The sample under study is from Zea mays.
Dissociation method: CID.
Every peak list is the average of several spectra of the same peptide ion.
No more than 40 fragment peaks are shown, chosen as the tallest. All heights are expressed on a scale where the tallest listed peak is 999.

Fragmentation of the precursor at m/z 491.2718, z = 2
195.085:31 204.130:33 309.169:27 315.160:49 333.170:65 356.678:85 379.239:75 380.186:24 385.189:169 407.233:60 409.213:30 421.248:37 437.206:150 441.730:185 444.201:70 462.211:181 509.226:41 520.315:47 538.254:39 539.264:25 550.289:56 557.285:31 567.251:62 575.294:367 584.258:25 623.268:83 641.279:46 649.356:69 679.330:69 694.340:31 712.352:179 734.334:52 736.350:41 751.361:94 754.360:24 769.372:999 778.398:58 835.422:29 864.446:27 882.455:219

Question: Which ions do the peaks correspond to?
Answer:
  204.130 y2+ +GK
  333.170 y3+ +E
  462.211 y4+ +E
  575.294 y5+ +L
  712.352 y6+ +H
  356.678 y6++
  769.372 y7+ +G
  385.189 y7++
  882.455 y8+ +I
  441.730 y8++
  407.233 b4+
  520.315 b5+ +L
  649.356 b6+ +E
  778.398 b7+ +E
  835.422 b8+ +G
  315.160 y3-H2O+
  444.201 y4-H2O+
  557.285 y5-H2O+
  694.340 y6-H2O+
  751.361 y7-H2O+
  864.446 y8-H2O+
  379.239 a4+
  195.085 int. GH
  380.186 int. HLE
  421.248 int. IGHL
  437.206 int. GHLE
  509.226 int. HLEE

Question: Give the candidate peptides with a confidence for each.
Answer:
1. VIGHLEEGK [0.99]